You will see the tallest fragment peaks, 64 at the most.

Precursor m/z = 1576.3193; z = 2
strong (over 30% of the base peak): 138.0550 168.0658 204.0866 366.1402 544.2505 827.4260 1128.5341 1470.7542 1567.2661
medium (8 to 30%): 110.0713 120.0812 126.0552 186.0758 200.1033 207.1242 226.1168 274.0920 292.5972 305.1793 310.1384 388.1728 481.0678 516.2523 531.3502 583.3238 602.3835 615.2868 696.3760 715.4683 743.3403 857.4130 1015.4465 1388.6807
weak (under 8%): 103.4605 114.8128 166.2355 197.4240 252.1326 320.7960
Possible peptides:
#1 (-17.03)-QTPPHAQNSAIFLTIFNNTDKDIALISAK, fairly confident
Elemental formula: C142H223N37O44 | Theoretical neutral mass: 3150.6350 Da | Error: -3.5 ppm | Backbone bonds with an ion: 11 of 28 | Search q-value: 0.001 | Precursor neutral mass: 3150.624 Da
Labelled peaks: 1128.53 [b_11] | 544.25 [b_5] | 1388.68 [b_13] | 1015.45 [b_10] | 516.25 [a_5] | 615.29 [b_6] | 531.35 [y_5] | 310.14 [b_3] | 743.34 [b_7] | 110.07 [Imm-H] | 120.08 [Imm-F] | 715.47 [y_7] | 305.18 [y_3] | 602.38 [y_6]

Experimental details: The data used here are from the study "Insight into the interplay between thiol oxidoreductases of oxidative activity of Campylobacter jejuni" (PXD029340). The sample under study is from Campylobacter jejuni subsp. jejuni 81116. Recorded for this sample: strain: 81116; genome: CP000814; material: cells; extract: periplasmic proteins (osmotic shock, TCA precipitation); medium: BHI with 5% fetal bovine serum; time: 16-18 h; setting: microaerobic, 37 °C. Proteolysis was carried out with trypsin. Instrument of acquisition: Q Exactive.